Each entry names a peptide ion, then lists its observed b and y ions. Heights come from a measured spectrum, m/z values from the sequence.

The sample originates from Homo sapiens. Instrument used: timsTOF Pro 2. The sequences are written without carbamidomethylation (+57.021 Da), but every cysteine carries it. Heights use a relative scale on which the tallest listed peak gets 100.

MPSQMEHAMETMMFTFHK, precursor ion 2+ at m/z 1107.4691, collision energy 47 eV
284.172	43	y2
431.240	40	y3
532.288	100	y4
575.232	15	b5
679.356	17	y5
704.274	58	b6
841.333	71	b7
912.370	78	b8
1042.485	38	y8
1043.411	68	b9
1171.527	32	y9
1273.501	52	b11
1302.568	40	y10
1373.605	85	y11
1535.582	42	b13
1682.650	49	b14

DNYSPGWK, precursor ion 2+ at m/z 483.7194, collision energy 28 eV
333.192	35	y2
390.214	49	y3
487.266	100	y4
574.298	57	y5
737.362	57	y6

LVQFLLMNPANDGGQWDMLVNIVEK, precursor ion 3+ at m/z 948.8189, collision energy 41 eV
276.155	27	y2
375.224	55	y3
488.287	71	b4
601.371	16	b5
602.351	100	y5
701.419	90	y6
714.455	37	b6
814.503	16	y7
845.495	35	b7
859.414	85	y15++
943.459	53	y17++
945.544	98	y8
959.538	71	b8
1000.481	50	y18++
1060.571	18	y9
1246.650	35	y10

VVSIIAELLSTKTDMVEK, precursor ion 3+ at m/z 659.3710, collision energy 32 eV
276.155	100	y2
286.176	22	b3
506.264	45	y4
789.426	22	y14++
889.484	83	y16++
938.592	60	b9
951.482	78	y8
1038.514	73	y9
1151.598	20	y10
1264.682	18	y11

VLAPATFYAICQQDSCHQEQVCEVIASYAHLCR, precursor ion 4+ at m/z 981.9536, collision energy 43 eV
213.160	44	b2
284.197	74	b3
335.150	70	y2
381.250	49	b4
448.234	64	y3
452.287	54	b5
453.716	48	y7++
489.235	10	y8++
545.777	38	y9++
553.334	95	b6
585.293	30	y4
595.311	56	y10++
656.330	26	y5
700.403	23	b7
819.393	48	y6
906.425	62	y7
917.932	41	y15++
934.503	11	b9
977.462	34	y8
981.945	31	b17++
1050.491	100	y17++
1090.546	29	y9
1174.525	14	b20++
1189.615	12	y10
1231.536	49	y20++
1295.565	35	y21++
1318.657	54	y11
1368.596	16	b23++
1439.610	44	y23++
1496.152	43	y24++
1531.670	22	y25++
1577.756	29	y13
1578.762	42	b14
1635.239	53	b28++
1686.736	56	y27++

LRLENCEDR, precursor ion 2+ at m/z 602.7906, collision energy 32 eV
270.192	84	b2
290.146	51	y2
512.319	71	b4
579.219	100	y4
626.362	38	b5
693.262	77	y5
786.393	50	b6
822.305	50	y6
915.435	45	b7
935.389	15	y7
1030.462	12	b8

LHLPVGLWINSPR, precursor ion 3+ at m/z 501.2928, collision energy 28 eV
251.150	20	b2
272.172	23	y2
359.204	42	y3
364.234	62	b3
386.709	19	y6++
461.287	33	b4
473.247	85	y4
560.355	31	b5
586.331	82	y5
617.377	100	b6
730.461	27	b7
772.410	59	y6
916.540	8	b8

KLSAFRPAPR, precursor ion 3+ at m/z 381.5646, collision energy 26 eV
272.172	26	y2
407.738	24	y7++
436.261	43	b8++
440.262	67	y4
451.254	100	y8++
507.796	83	y9++
743.431	77	y6
901.500	45	y8

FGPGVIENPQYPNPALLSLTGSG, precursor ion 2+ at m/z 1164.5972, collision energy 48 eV
434.225	10	y5
521.257	100	y6
571.324	37	b6
634.341	55	y7
700.366	36	b7
814.409	13	b8
915.515	38	y10
1039.521	54	b10
1126.610	45	y12
1202.584	9	b11
1413.680	54	b13
1514.785	9	y15
1581.770	12	b15
1694.854	56	b16

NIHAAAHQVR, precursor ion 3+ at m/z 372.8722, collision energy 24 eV
376.712	94	y7++
402.246	100	y3
471.749	88	b9++
507.267	19	b5
539.305	66	y4
578.305	83	b6
610.342	95	y5
681.379	34	y6
752.416	78	y7